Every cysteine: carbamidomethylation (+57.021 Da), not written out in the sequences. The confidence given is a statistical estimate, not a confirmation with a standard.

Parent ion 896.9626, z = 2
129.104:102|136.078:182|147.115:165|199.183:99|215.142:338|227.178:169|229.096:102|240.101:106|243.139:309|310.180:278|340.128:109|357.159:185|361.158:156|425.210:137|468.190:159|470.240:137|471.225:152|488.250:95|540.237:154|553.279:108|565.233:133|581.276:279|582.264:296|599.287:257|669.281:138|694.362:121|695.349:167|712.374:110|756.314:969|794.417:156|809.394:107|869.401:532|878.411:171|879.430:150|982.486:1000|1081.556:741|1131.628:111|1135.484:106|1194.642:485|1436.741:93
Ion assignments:
ion	m/z
y1 +K	147.115
y2 +Y	310.180
y3 +D	425.210
y4 +D	540.237
y5 +E	669.281
y6 +S	756.314
y7 +I	869.401
y8 +L	982.486
y9 +V	1081.556
y10 +L	1194.642
y12 +NQ	1436.741
b2 +IE	243.139
b4 +NN	471.225
b5 +Q	599.287
b6 +L	712.374
y1-H2O	129.104
b5-H2O	581.276
b5-NH3	582.264
b6-H2O	694.362
b6-NH3	695.349
b7-NH3	794.417
a2	215.142
int(LI-CO)	199.183
int(LI)	227.178
int(NN)	229.096
int(NNQ)	357.159
int(NNQL)	470.240
Y immonium	136.078
Match: IENNQLVLISEDDYK
Probability correct: 99%
Also possible: none close
Mods: none; Chemical formula: C78H125N19O29; Monoisotopic mass: 1791.8891 Da; Intensity explained: 84%; Cleavages seen: 13 of 14; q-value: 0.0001; Protein: Nucleotide-binding protein RAK27_17345 (RAK27_17345, A0AAW9KE67); Protein positions: 44-58

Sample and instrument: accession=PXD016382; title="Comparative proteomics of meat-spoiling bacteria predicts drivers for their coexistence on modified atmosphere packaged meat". Conditions of this sample: material: bacterial cells; medium: meat simulation medium; time: exponential growth phase. The enzyme used for digestion was trypsin. The mass spectrometer used was Q Exactive HF-X, with HCD as the fragmentation method.